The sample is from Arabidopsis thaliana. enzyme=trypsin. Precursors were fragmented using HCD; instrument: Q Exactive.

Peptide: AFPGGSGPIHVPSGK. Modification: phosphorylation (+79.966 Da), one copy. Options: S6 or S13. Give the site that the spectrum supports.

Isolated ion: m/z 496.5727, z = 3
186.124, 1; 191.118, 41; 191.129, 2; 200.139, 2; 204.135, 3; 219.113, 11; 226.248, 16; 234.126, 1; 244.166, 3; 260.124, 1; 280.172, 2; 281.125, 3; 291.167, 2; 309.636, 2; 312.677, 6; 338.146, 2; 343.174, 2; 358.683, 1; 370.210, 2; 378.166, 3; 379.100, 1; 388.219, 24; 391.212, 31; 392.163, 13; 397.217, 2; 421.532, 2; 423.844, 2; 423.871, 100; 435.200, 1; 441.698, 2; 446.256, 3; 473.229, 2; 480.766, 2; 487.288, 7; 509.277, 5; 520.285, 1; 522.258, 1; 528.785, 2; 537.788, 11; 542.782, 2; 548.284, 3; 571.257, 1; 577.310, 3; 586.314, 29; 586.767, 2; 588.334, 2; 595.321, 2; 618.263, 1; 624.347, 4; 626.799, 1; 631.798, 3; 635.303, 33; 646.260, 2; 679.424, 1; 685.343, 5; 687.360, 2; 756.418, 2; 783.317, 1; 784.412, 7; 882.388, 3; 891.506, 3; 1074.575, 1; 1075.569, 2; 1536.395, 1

The site is S6: AFPGGS(+79.97)GPIHVPSGK. The modification must be on S6, not on S13, to fit y6++ at 312.677, y4+ at 388.219 and y5+ at 487.288.

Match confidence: 0.99
Ion assignments:
y2-H2O+	186.124
a2+	191.118
y2+	204.135
b2+	219.113
y3+	291.167
y6++	312.677
y4-H2O+	370.210
PGGS(+79.97) internal	379.100
y4+	388.219
y13+++	423.871
y9++	446.256
y10-H3PO4++	480.766
y5+	487.288
y11-H3PO4++	509.277
y12-H3PO4++	537.788
y13-H3PO4++	586.314
y6+	624.347
y13++	635.303
y9+	891.506
y12-H3PO4+	1074.575